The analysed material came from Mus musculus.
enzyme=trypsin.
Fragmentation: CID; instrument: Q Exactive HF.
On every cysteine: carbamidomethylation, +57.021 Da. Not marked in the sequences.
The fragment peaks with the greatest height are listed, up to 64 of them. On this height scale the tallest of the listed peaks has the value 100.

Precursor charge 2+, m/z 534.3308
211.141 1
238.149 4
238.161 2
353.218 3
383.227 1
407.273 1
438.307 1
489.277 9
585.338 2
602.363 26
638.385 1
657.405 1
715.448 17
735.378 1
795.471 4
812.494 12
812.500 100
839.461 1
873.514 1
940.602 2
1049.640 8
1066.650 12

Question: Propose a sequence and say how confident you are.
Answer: [+27.9949]-VKPLLNSIR
Estimated confidence: 90%

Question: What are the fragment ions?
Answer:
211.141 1 ?
238.149 4 ?
238.161 2 ?
353.218 3 b3
383.227 1 ?
407.273 1 ?
438.307 1 ?
489.277 9 y4
585.338 2 y5-NH3
602.363 26 y5
638.385 1 internal PLLNSI
657.405 1 ?
715.448 17 y6
735.378 1 ?
795.471 4 y7-NH3
812.494 12 ?
812.500 100 y7
839.461 1 ?
873.514 1 ?
940.602 2 y8
1049.640 8 ?
1066.650 12 ?

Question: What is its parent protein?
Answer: Myosin-9 (Myh9, Q8VDD5), residues 834 to 842.

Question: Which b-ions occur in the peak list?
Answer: b3.

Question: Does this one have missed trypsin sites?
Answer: Zero missed sites.

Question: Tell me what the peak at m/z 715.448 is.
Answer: The m/z 715.448 peak is y6, meaning the last 6 residues (LLNSIR), charge 1+.